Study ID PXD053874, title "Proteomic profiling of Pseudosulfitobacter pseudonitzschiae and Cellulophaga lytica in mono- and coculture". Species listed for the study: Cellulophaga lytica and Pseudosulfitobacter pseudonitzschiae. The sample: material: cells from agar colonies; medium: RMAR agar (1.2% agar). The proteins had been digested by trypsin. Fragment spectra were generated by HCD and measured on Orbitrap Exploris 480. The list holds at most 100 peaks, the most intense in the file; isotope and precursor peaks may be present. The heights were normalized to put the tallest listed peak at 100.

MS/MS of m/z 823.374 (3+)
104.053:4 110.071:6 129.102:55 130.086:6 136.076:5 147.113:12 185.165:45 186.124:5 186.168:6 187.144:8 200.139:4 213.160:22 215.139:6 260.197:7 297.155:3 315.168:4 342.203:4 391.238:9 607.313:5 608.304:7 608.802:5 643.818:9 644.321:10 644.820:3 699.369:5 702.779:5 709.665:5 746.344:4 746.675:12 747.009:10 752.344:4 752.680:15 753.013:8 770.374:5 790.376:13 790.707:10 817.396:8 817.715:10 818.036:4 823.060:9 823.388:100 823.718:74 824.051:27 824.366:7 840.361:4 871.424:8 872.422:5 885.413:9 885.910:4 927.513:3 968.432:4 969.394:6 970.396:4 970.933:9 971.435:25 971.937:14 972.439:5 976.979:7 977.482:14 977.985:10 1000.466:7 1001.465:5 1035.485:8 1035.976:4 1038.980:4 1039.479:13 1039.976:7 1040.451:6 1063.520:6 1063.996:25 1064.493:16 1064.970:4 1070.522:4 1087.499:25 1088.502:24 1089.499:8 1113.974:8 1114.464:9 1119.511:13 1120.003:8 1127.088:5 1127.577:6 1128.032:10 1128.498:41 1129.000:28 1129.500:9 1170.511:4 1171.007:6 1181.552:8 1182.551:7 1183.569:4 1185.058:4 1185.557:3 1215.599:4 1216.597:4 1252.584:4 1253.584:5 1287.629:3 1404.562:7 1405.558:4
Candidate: KLYEFFVHPDSDDEENNGNAK
Confidence: 0.90
Formula: C108H154N28O39 | Backbone bonds with an ion: 7 of 20 | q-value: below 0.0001 | Protein: DUF1800 domain-containing protein (Celly_1735, F0RBD7) | Observed mass: 2467.100 Da | Residues whose order the peaks leave open: Y3-V7, P9-E14, E15-N17, G18-A20
Ions assigned: 110.071 imm(H), 129.102 y1-H2O, 130.086 y1-NH3, 136.076 imm(Y), 147.113 y1, 200.139 y2-H2O, 315.168 y3-NH3, 702.779 y13^2, 746.344 y7, 817.715 p-NH3^3, 927.513 b7, 1040.451 b17^2, 1113.974 y19^2, 1170.511 y20^2, 1171.007 y20^2 13C, 1404.562 y13, 1405.558 y13 13C
Further peaks fit a co-eluting peptide: VIEGKGDFGYDAKSETYTDMLK [z=3] - 213.160 b2, 260.197 y2, 342.203 b3, 391.238 y3, 607.313 y5, 699.369 b7, 770.374 y6, 871.424 y7, 1000.466 y8, 1087.499 y9, 1181.552 b11, 1215.599 y10, 1252.584 b12